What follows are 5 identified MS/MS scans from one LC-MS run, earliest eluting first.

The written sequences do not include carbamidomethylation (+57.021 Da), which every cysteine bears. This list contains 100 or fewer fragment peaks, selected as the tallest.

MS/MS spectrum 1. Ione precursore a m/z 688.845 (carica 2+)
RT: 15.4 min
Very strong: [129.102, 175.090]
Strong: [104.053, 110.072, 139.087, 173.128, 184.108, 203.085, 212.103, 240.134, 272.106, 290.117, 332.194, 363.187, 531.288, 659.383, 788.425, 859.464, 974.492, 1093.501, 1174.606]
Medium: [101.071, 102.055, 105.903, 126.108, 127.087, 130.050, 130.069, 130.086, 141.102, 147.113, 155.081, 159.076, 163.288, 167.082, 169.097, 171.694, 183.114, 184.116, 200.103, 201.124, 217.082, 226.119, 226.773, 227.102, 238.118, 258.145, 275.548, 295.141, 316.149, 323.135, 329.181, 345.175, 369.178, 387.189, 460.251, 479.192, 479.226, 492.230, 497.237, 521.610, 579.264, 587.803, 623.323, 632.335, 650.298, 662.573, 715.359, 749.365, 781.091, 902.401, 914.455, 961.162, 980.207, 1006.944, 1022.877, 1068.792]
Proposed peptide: MASLDAEKAQGQK (firm, 99%)
Elemental formula: C56H97N17O21S
Taxon: Homo sapiens
Residues the ladder does not order: G11-Q12
Matched peaks: 101.07 imm Q, 102.06 imm E, 104.05 imm M, 129.10 y1-H2O, 130.09 y1-NH3, 147.11 y1, 159.08 internal AS, 173.13 internal SL-CO, 175.09 a2, 183.11 internal SL-H2O, 200.10 internal AQ, 201.12 internal SL, 203.09 b2, 258.15 y2-NH3, 272.11 b3-H2O, 290.12 b3, 316.15 internal SLD, 329.18 internal AEK, 332.19 y3, 387.19 internal ASLD, 460.25 y4, 531.29 y5, 587.80 y11 2+, 623.32 y12 2+, 659.38 y6, 788.43 y7, 859.46 y8, 974.49 y9, 1174.61 y11

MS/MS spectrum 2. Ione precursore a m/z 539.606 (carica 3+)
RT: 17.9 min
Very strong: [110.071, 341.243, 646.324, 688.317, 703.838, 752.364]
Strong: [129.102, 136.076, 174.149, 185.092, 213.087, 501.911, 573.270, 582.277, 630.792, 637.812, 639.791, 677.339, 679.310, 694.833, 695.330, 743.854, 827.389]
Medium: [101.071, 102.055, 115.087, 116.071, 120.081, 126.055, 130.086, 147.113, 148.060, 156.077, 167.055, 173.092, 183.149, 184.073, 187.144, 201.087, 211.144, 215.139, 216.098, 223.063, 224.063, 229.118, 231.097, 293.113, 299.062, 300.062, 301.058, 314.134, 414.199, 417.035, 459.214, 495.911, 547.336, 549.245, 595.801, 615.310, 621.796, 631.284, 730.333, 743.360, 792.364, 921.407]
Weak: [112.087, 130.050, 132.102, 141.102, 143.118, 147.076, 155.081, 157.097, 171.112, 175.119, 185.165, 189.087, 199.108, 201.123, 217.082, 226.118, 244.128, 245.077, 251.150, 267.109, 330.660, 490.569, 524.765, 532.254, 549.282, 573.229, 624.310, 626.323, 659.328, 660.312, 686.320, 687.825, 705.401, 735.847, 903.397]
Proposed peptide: IPDTLREDQMRDK (firm, 99%)
Elemental formula: C66H113N21O24S
Taxon: Homo sapiens
Residues the ladder does not order: L5-R6, M10-D12
Matched peaks: 101.07 imm Q, 102.06 imm E, 112.09 imm R-NH3, 129.10 y1-H2O, 130.09 y1-NH3, 147.11 y1, 183.15 a2, 211.14 b2, 244.13 y2-H2O, 314.13 internal PDT, 330.66 y5-NH3 2+, 501.91 y12 3+, 532.25 y4-NH3, 549.28 y4, 595.80 y9 2+, 637.81 y10-NH3 2+, 646.32 y10 2+, 659.33 y5-H2O, 660.31 y5-NH3, 677.34 y5, 694.83 y11-H2O 2+, 695.33 y11-NH3 2+, 703.84 y11 2+, 735.85 b12 2+, 743.36 y12-H2O 2+, 743.85 y12-NH3 2+, 752.36 y12 2+, 792.36 y6, 903.40 y7-H2O, 921.41 y7

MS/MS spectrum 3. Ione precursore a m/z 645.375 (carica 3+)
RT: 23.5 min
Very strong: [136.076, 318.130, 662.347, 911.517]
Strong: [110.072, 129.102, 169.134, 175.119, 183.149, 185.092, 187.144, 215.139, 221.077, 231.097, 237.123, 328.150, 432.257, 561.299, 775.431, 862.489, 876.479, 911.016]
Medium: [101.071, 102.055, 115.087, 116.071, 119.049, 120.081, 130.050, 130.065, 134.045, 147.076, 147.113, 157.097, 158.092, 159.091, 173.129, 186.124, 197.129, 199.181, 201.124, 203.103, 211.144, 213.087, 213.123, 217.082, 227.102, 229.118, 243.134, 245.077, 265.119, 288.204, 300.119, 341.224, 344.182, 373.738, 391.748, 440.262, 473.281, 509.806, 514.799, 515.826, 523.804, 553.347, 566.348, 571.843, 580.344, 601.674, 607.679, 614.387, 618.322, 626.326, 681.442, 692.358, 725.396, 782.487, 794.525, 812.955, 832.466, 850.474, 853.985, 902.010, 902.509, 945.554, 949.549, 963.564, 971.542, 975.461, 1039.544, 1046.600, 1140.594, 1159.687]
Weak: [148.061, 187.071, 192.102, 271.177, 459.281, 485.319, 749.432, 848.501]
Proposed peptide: LPVSRIKTYTITEGSLR (firm, 99%)
Elemental formula: C86H148N24O26
Residues the ladder does not order: S4-R5, I6-K7, G14-S15
Matched peaks: 102.06 imm E, 136.08 imm Y, 158.09 y1-NH3, 169.13 internal PV-CO, 173.13 internal SL-CO, 175.12 y1, 183.15 a2, 187.07 internal EG, 187.14 internal TI-CO, 197.13 internal PV, 201.12 internal SL, 203.10 internal TE-CO, 211.14 b2, 213.09 internal TE-H2O, 215.14 internal TI, 231.10 internal TE, 237.12 internal TY-CO, 265.12 internal TY, 271.18 y2-NH3, 288.20 y2, 344.18 internal ITE, 432.26 y4, 440.26 internal PVSR, 485.32 internal SRIK, 553.35 b5, 561.30 y5, 580.34 b10 2+, 607.68 y16 3+, 662.35 y6, 681.44 internal PVSRIK, 775.43 y7, 794.53 b7, 812.96 y14 2+, 862.49 y15 2+, 876.48 y8, 902.01 y16-H2O 2+, 902.51 y16-NH3 2+, 911.02 y16 2+, 911.52 y16 2+ M+1, 1039.54 y9, 1140.59 y10, 1159.69 b10

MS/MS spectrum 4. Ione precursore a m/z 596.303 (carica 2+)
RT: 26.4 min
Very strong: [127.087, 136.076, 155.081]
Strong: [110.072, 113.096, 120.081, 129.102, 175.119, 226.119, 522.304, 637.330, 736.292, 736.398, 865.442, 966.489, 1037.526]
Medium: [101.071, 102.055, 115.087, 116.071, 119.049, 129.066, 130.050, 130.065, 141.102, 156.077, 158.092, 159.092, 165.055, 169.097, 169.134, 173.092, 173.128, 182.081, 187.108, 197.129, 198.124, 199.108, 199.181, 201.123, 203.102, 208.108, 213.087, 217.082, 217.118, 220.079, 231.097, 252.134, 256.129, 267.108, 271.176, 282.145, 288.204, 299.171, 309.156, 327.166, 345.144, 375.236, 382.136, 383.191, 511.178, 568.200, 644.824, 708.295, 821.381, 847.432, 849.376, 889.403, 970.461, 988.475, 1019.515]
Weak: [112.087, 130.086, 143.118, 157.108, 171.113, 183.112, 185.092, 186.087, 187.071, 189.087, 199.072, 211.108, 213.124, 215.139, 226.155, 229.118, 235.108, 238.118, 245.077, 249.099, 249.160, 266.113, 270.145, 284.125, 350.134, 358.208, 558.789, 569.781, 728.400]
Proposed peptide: GPATEVDFSLR (firm, 99%)
Elemental formula: C52H82N14O18
Taxon: Homo sapiens
Residues the ladder does not order: G1-P2
Matched peaks: 102.06 imm E, 112.09 imm R-NH3, 120.08 imm F, 127.09 a2, 141.10 internal PA-CO, 155.08 b2, 157.11 y1-H2O, 158.09 y1-NH3, 169.10 internal PA, 173.09 internal AT, 173.13 internal SL-CO, 175.12 y1, 183.11 internal SL-H2O, 198.12 a3, 201.12 internal SL, 203.10 internal TE-CO, 208.11 b3-H2O, 211.11 internal EV-H2O, 213.09 internal TE-H2O, 226.12 b3, 229.12 internal EV, 231.10 internal TE, 235.11 internal FS, 252.13 internal PAT-H2O, 270.15 internal PAT, 271.18 y2-NH3, 288.20 y2, 299.17 a4, 309.16 b4-H2O, 327.17 b4, 350.13 internal DFS, 358.21 y3-NH3, 375.24 y3, 522.30 y4, 558.79 y10-H2O 2+, 637.33 y5, 736.40 y6, 847.43 y7-H2O, 865.44 y7, 966.49 y8, 1019.52 y9-H2O, 1037.53 y9

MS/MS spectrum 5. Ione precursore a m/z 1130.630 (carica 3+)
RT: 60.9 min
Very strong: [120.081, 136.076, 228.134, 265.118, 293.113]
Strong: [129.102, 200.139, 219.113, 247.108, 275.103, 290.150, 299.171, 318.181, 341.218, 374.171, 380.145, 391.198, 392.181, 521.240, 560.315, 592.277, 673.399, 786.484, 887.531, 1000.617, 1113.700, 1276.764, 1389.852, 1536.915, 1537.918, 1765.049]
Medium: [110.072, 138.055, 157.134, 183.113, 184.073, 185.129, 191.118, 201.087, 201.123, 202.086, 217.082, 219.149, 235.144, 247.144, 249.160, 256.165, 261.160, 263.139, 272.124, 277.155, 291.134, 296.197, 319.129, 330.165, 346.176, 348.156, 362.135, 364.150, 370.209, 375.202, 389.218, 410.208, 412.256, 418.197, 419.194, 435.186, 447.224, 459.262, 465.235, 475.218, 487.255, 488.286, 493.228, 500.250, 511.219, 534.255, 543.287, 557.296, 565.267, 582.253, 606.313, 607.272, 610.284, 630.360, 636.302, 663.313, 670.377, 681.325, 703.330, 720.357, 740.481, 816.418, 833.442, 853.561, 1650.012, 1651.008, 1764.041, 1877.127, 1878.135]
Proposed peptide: EYVFAALNLYTDIINIFLYILTIIGRAKE (firm, 99%)
Elemental formula: C163H253N35O43
Taxon: Homo sapiens
Residues the ladder does not order: E1-Y2, F4-A5, L7-I13, G25-E29
Matched peaks: 120.08 imm F, 136.08 imm Y, 157.13 internal AL-CO, 185.13 internal AL, 191.12 internal FA-CO, 200.14 internal AK, 217.08 internal TD, 219.11 internal FA, 219.15 internal VF-CO, 228.13 internal LN, 235.14 internal YV-CO, 247.14 internal VF, 249.16 internal LY-CO, 256.17 internal AAL, 261.16 internal IF, 263.14 internal YV, 265.12 a2, 275.10 b2-H2O, 277.16 internal LY, 290.15 internal FAA, 293.11 b2, 299.17 internal ALN, 318.18 internal VFA, 330.17 y3-NH3, 341.22 internal LNL, 362.14 internal YTD-H2O, 370.21 internal AALN, 374.17 b3-H2O, 375.20 internal NIF, 380.15 internal YTD, 389.22 internal VFAA, 391.20 internal NLY, 392.18 b3, 410.21 internal YVF, 412.26 internal ALNL, 488.29 internal INIF, 493.23 internal LYTD, 521.24 b4-H2O, 543.29 y5-NH3, 560.32 y5, 592.28 b5-H2O, 610.28 b5, 663.31 b6-H2O, 673.40 y6, 681.33 b6, 786.48 y7, 887.53 y8, 1000.62 y9, 1113.70 y10, 1276.76 y11, 1389.85 y12, 1536.92 y13, 1537.92 y13 M+1, 1650.01 y14, 1651.01 y14 M+1, 1764.04 y15, 1765.05 y15 M+1, 1877.13 y16, 1878.14 y16 M+1

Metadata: The sample is from Homo sapiens. Acquired with HCD fragmentation.